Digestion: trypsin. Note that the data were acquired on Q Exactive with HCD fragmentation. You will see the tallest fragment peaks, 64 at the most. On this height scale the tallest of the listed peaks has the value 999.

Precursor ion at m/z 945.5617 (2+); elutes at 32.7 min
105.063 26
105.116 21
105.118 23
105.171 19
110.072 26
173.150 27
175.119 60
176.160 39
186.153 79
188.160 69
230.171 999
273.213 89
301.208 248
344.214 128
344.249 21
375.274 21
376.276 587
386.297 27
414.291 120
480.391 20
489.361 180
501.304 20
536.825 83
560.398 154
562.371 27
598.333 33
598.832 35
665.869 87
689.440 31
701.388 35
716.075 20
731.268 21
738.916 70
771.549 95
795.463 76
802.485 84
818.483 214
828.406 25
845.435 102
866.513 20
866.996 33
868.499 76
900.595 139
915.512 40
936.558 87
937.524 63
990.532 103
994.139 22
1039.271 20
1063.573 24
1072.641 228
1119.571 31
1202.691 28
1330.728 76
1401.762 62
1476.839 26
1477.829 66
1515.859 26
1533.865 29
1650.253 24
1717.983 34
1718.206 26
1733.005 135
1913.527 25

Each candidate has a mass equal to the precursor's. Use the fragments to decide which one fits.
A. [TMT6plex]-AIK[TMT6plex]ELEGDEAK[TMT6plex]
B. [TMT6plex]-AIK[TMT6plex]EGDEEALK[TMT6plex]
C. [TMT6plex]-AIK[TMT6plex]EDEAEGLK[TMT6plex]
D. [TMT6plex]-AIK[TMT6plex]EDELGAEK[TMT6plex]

Best fit: B
b and y ions matched to peaks: 10 for A, 20 for B, 13 for C and 10 for D.

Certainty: confident, 99%
Ion assignments: y1 (376.276); y2 (489.361); y3 (560.398); y4 (689.440); y5 (818.483); y7 (990.532); y8 (1119.571); y9 (1476.839); y9²⁺ (738.916); y10²⁺ (795.463); b1 (301.208); b2 (414.291); b3 (771.549); b4 (900.595); b6 (1072.641); b6²⁺ (536.825); b8 (1330.728); b8²⁺ (665.869); b9 (1401.762); b9²⁺ (701.388); a1 (273.213); a2 (386.297); prec-H2O²⁺ (936.558); tag ion (230.171)